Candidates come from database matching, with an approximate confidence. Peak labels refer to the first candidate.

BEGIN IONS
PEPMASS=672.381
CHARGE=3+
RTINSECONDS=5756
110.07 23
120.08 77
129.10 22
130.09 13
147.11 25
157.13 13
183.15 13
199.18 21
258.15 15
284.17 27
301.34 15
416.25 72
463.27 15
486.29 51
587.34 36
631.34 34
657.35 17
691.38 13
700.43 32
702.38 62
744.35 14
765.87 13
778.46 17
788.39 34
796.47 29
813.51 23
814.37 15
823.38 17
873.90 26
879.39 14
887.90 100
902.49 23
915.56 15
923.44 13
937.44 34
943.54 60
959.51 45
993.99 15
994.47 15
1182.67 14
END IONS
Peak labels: {"y1": 147.11, "y4": 416.25, "y6": 631.34, "y7": 702.38, "y9": 902.49, "y10": 959.51, "b8": 796.47, "b9": 943.54, "y1-H2O": 129.10, "y1-NH3": 130.09, "b8-H2O": 778.46, "b9-H2O^2": 463.27, "b12-H2O": 1182.67, "a2": 157.13, "IGS internal": 258.15, "immonium F": 120.08}
Potential peptides:
1. AIRTPIGSFLGSLASQPATK, 90%
Theoretical neutral mass: 2014.1211 Da | Explained intensity: 48% | Taxon: Mus musculus | Neutral mass: 2014.121 Da | Peptide ends: one end was not made by the enzyme | Order not shown by the fragments: A1-S8, S12-L13, S15-Q16, P17-T19

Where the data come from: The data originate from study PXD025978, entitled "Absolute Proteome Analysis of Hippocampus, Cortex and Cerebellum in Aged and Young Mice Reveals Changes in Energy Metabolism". The biological source of the sample is Mus musculus. Peptides were generated by digestion with trypsin. Instrument: Q Exactive HF, HCD.